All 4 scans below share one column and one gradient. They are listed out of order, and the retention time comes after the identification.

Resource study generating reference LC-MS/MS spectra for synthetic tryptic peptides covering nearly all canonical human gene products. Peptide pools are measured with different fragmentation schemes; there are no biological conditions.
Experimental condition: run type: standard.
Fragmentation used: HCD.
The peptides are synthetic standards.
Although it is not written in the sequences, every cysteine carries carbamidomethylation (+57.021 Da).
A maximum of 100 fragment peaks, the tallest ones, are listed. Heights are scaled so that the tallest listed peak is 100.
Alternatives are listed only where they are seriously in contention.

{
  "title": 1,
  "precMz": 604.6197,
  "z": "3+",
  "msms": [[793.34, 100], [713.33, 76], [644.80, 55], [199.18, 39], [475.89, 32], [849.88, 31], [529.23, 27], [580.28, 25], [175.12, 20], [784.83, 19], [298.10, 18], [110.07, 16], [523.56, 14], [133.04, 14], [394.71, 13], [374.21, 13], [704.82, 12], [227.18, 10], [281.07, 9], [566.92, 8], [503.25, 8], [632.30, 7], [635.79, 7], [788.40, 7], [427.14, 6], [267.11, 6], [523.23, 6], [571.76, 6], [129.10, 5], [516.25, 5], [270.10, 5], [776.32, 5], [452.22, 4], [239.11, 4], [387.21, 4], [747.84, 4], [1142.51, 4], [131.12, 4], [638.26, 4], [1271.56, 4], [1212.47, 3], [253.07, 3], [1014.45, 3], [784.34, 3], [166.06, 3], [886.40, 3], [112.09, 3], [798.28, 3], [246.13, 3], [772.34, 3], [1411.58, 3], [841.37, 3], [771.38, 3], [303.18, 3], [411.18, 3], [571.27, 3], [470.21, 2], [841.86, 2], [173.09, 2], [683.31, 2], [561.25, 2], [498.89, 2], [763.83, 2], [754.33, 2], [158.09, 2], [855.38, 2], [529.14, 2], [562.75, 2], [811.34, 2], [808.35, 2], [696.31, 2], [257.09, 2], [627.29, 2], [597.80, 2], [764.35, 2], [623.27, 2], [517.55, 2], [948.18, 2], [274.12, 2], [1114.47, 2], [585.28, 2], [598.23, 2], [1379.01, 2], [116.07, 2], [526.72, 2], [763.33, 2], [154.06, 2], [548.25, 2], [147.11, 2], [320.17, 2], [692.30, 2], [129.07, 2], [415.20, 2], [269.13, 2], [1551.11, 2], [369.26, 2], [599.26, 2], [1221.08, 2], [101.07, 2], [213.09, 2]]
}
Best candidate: ILCHEQQDREEAQR - 99%
Fragment matches:
ion	m/z
y1	175.12
y2	303.18
y3	374.21
y4	503.25
y5	632.30
y6	788.40
y6^2+	394.71
y7^2+	452.22
y8^2+	516.25
y9^2+	580.28
y10^2+	644.80
y11^2+	713.33
y11^3+	475.89
y12^2+	793.34
y12^3+	529.23
y13^2+	849.88
y13^3+	566.92
b2	227.18
b3	387.21
y1-NH3	158.09
y6-NH3	771.38
y7-NH3	886.40
y8-NH3	1014.45
y9-NH3	1142.51
y9-H2O^2+	571.27
y9-NH3^2+	571.76
y10-NH3	1271.56
y10-H2O^2+	635.79
y11-NH3^2+	704.82
y12-NH3^2+	784.83
y13-NH3^2+	841.37
b6-NH3	764.35
a2	199.18
internal HE-CO	239.11
internal LC-CO	246.13
internal HE	267.11
internal CH-CO	270.10
internal LC	274.12
internal CH	298.10
internal LCH	411.18
internal REE	415.20
internal CHE	427.14
internal HEQQ	523.23
immonium Q	101.07
immonium H	110.07
immonium R-NH3	112.09
immonium C(cam)	133.04
RT (min): 12.5

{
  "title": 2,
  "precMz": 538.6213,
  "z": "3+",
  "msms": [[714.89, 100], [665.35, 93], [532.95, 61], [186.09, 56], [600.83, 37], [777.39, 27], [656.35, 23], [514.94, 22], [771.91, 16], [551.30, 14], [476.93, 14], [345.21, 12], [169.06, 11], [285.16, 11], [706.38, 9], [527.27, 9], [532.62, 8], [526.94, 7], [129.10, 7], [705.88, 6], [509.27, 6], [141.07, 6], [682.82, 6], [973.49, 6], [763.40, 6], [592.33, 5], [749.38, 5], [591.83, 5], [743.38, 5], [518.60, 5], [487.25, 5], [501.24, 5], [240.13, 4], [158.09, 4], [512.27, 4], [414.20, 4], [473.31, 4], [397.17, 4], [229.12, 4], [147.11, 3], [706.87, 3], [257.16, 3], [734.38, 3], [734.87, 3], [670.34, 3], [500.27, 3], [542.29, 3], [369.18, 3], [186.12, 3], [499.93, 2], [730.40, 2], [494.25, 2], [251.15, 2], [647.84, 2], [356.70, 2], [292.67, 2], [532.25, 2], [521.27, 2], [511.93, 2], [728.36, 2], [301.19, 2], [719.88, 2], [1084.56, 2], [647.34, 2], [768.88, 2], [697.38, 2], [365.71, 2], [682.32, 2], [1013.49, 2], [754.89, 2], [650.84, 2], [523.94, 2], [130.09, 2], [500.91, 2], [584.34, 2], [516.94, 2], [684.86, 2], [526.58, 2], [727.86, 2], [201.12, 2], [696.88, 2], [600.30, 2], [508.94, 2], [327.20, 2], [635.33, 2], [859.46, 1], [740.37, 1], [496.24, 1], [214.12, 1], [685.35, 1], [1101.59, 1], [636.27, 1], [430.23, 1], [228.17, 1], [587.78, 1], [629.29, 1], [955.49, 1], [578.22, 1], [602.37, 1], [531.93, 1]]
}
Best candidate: ANVEVKNEEQKPTK - 99%
Fragment matches:
ion	m/z
y1	147.11
y3	345.21
y4	473.31
y5^2+	301.19
y6	730.40
y6^2+	365.71
y7^2+	430.23
y8	973.49
y8^2+	487.25
y9	1101.59
y9^2+	551.30
y10^2+	600.83
y11^2+	665.35
y12^2+	714.89
y12^3+	476.93
y13^2+	771.91
y13^3+	514.94
b2	186.09
b3	285.16
b4	414.20
b9	1013.49
b11^2+	635.33
b13^2+	734.38
y1-H2O	129.10
y1-NH3	130.09
y3-H2O	327.20
y5-NH3	584.34
y5-NH3^2+	292.67
y6-H2O^2+	356.70
y8-H2O	955.49
y9-NH3	1084.56
y9-H2O^2+	542.29
y10-H2O^2+	591.83
y11-H2O^2+	656.35
y12-H2O^2+	705.88
y12-NH3^2+	706.38
y13-NH3^2+	763.40
b2-NH3	169.06
b4-NH3	397.17
b5-NH3	496.24
a2	158.09
a3	257.16
prec-H2O^3+	532.62
prec-NH3^3+	532.95
internal NV-CO	186.12
internal VE-CO	201.12
internal NV	214.12
internal VK	228.17
internal VE	229.12
y10-H2O^2+ isotope	592.33
RT (min): 11.9

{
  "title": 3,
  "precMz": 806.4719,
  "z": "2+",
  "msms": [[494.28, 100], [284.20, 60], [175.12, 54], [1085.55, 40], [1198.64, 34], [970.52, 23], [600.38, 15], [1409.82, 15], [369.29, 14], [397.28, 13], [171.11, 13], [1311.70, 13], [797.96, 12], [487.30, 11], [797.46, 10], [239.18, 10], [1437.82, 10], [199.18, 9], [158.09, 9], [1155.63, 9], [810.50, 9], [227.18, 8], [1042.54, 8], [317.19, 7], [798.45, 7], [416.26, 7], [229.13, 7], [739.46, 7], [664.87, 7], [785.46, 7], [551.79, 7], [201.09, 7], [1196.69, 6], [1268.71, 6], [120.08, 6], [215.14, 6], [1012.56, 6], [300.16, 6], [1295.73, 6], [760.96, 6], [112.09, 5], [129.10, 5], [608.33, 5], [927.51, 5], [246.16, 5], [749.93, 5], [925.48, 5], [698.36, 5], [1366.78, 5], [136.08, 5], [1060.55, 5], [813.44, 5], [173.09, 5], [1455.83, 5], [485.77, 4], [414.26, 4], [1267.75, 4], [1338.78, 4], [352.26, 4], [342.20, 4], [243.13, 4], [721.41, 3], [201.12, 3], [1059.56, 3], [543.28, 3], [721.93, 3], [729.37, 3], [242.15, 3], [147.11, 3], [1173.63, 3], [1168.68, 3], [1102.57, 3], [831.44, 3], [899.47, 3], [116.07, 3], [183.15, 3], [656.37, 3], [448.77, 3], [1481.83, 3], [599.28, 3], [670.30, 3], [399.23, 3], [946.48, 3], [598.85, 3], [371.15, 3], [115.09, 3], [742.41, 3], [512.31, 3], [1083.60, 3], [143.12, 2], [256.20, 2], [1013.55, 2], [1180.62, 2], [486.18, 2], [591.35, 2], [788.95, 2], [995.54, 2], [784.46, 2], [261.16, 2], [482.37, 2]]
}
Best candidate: LGLLLDCARLAVAAR - 99%
Fragment matches:
ion	m/z
y1	175.12
y2	246.16
y3	317.19
y4	416.26
y5	487.30
y6	600.38
y8^2+	414.26
y9^2+	494.28
y10	1102.57
y10^2+	551.79
y11^2+	608.33
y12^2+	664.87
y13^2+	721.41
y14^2+	749.93
b2	171.11
b3	284.20
b4	397.28
b9	1012.56
b11	1196.69
b11^2+	598.85
b13	1366.78
b14	1437.82
y1-NH3	158.09
y2-NH3	229.13
y3-NH3	300.16
y4-NH3	399.23
y7-NH3	739.46
y8-NH3	810.50
y9-NH3	970.52
y9-NH3^2+	485.77
y10-NH3	1085.55
y10-NH3^2+	543.28
y11-NH3	1198.64
y12-NH3^2+	656.37
y14-NH3	1481.83
b9-NH3	995.54
a2	143.12
a3	256.20
a4	369.29
a11	1168.68
a13	1338.78
a14	1409.82
prec-H2O^2+	797.46
prec-NH3^2+	797.96
internal LL-CO	199.18
internal LL	227.18
internal AVA	242.15
internal LLD	342.20
immonium R-NH3	112.09
RT (min): 45.1

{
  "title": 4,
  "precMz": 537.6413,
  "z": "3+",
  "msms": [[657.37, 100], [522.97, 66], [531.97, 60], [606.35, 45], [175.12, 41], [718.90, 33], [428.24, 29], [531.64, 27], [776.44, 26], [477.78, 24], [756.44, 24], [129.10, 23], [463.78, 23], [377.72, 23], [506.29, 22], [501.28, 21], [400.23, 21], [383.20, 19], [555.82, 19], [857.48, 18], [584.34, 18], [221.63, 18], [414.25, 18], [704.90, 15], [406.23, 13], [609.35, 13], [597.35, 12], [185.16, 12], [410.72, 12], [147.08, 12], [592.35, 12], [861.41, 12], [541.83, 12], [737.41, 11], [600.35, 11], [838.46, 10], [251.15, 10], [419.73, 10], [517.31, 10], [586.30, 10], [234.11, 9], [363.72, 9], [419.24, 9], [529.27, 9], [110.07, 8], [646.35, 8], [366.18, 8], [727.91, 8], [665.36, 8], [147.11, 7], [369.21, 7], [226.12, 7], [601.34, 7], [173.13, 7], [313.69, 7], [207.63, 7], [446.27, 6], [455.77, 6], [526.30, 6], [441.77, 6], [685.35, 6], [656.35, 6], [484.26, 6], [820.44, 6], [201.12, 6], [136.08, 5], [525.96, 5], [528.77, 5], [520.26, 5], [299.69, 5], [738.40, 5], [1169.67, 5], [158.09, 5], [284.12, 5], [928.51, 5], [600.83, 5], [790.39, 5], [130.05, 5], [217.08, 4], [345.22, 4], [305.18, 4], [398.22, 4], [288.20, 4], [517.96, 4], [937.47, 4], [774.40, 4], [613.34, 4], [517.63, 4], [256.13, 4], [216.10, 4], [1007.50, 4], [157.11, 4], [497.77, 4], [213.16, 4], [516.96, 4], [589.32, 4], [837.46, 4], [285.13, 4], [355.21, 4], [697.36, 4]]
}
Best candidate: RREIAQTVGVTPQR - 99%
Fragment matches:
ion	m/z
y1	175.12
y3	400.23
y4	501.28
y5	600.35
y6	657.37
y7	756.44
y8	857.48
y11	1169.67
y13^2+	727.91
b2^2+	157.11
b3^2+	221.63
b5^2+	313.69
b6^2+	377.72
b7^2+	428.24
b8^2+	477.78
b9^2+	506.29
b10^2+	555.82
b11^2+	606.35
b13^2+	718.90
y1-NH3	158.09
y3-NH3	383.20
b5-NH3	609.35
b5-NH3^2+	305.18
b6-NH3	737.41
b6-NH3^2+	369.21
b7-H2O	837.46
b7-NH3	838.46
b7-H2O^2+	419.24
b7-NH3^2+	419.73
b9-NH3^2+	497.77
b11-H2O^2+	597.35
b12-NH3^2+	646.35
prec-H2O^3+	531.64
prec-NH3^3+	531.97
internal TV-CO	173.13
internal TV	201.12
internal PQ	226.12
RT (min): 18.7